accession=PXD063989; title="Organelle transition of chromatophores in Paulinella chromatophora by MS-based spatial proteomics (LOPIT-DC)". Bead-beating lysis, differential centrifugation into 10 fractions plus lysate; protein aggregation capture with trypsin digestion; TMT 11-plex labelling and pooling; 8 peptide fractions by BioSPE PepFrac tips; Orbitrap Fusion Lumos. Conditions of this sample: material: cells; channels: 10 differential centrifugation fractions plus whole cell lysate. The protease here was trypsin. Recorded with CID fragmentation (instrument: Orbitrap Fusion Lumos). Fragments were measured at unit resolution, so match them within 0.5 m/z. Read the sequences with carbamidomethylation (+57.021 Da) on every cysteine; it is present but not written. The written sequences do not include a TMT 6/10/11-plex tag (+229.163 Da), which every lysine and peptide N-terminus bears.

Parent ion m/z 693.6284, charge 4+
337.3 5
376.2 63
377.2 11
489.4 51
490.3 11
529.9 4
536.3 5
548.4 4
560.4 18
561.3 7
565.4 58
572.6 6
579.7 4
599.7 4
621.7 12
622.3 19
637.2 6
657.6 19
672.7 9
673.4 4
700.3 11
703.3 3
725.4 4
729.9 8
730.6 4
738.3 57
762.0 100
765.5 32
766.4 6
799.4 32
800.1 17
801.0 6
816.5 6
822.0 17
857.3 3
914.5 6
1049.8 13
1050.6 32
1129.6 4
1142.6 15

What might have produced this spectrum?
QCANLQNAIADAEQRGELALK (confident)

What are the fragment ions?
337.3 is y4++, 376.2 is y1, 377.2 is y1 isotope, 489.4 is y2, 548.4 is y13+++, 560.4 is y3, 565.4 is b8++, 657.6 is b10++, 672.7 is y10++, 703.3 is b4, 729.9 is y11++, 765.5 is y12++, 816.5 is b5, 822.0 is y13++, 914.5 is y15++, 1049.8 is b17++, 1129.6 is b8

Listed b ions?
b4, b5, b8, b10 and b17.

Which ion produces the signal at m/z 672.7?
The peak at m/z 672.7 belongs to y10++, i.e. the last 10 residues (AEQRGELALK), charge 2+.